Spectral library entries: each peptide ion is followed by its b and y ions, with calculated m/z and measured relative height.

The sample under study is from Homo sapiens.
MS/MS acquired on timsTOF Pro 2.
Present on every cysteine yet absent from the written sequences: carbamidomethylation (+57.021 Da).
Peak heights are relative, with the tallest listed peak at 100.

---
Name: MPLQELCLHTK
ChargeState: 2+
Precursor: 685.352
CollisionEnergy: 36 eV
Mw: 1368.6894
productMz: [342.185, 385.219, 470.243, 658.334, 771.418, 900.461, 1028.519, 1122.543, 1141.603, 1238.656]
ab: [53, 40, 100, 48, 23, 31, 23, 16, 24, 11]
label: ["b3+", "y3+", "b4+", "y5+", "y6+", "y7+", "y8+", "b9+", "y9+", "y10+"]

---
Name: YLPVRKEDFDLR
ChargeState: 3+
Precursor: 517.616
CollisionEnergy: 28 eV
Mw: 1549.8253
productMz: [175.119, 277.155, 288.203, 403.230, 539.786, 550.298, 589.320, 637.846, 665.325, 688.864, 694.388, 794.368]
ab: [15, 4, 42, 11, 7, 14, 7, 100, 3, 18, 13, 15]
label: ["y1+", "b2+", "y2+", "y3+", "y8++", "y4+", "y9++", "y10++", "y5+", "b11++", "y11++", "y6+"]

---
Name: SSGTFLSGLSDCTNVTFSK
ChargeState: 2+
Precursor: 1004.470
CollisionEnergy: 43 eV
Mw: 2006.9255
productMz: [232.093, 234.145, 333.140, 381.213, 480.209, 482.261, 581.329, 593.293, 680.325, 695.372, 737.346, 796.420, 850.430, 937.463, 956.451, 1052.490, 1071.478, 1158.510, 1212.520, 1271.594, 1313.568, 1328.615, 1415.647, 1526.679, 1528.731, 1627.727]
ab: [37, 75, 45, 71, 76, 91, 59, 54, 23, 40, 21, 46, 20, 72, 43, 29, 89, 64, 20, 22, 9, 100, 53, 41, 25, 10]
label: ["b3+", "y2+", "b4+", "y3+", "b5+", "y4+", "y5+", "b6+", "b7+", "y6+", "b8+", "y7+", "b9+", "b10+", "y8+", "b11+", "y9+", "y10+", "b12+", "y11+", "b13+", "y12+", "y13+", "b15+", "y14+", "b16+"]

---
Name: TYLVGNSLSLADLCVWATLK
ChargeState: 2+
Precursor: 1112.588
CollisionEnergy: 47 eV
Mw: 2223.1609
productMz: [361.245, 378.202, 432.282, 477.271, 534.292, 618.361, 648.335, 717.429, 735.367, 990.544, 1105.571, 1176.608, 1289.692, 1376.724, 1690.883]
ab: [11, 74, 13, 48, 24, 22, 100, 10, 22, 43, 26, 68, 27, 22, 12]
label: ["y3+", "b3+", "y4+", "b4+", "b5+", "y5+", "b6+", "y6+", "b7+", "y8+", "y9+", "y10+", "y11+", "y12+", "y15+"]

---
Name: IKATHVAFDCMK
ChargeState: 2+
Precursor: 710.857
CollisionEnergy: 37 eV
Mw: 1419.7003
productMz: [242.186, 278.153, 313.223, 414.271, 438.184, 551.330, 650.398, 700.279, 771.316, 868.504, 870.385, 1007.444, 1108.491, 1143.562, 1179.529, 1274.602]
ab: [72, 49, 89, 38, 100, 72, 13, 46, 30, 49, 42, 28, 61, 28, 34, 29]
label: ["b2+", "y2+", "b3+", "b4+", "y3+", "b5+", "b6+", "y5+", "y6+", "b8+", "y7+", "y8+", "y9+", "b10+", "y10+", "b11+"]

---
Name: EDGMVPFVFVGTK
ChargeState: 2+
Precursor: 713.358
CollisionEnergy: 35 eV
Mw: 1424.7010
productMz: [302.098, 404.250, 433.139, 532.207, 551.319, 650.387, 797.456, 894.508, 993.577, 1181.639]
ab: [22, 10, 35, 62, 36, 8, 21, 100, 22, 18]
label: ["b3+", "y4+", "b4+", "b5+", "y5+", "y6+", "y7+", "y8+", "y9+", "y11+"]

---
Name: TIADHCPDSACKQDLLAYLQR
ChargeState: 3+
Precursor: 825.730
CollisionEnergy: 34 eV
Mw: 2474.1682
productMz: [416.262, 538.262, 650.362, 678.787, 698.293, 763.446, 876.530, 991.557, 1131.026, 1151.036, 1228.472]
ab: [16, 63, 85, 39, 71, 35, 40, 35, 16, 100, 18]
label: ["y3+", "b5+", "y5+", "b12++", "b6+", "y6+", "y7+", "y8+", "y19++", "b20++", "b11+"]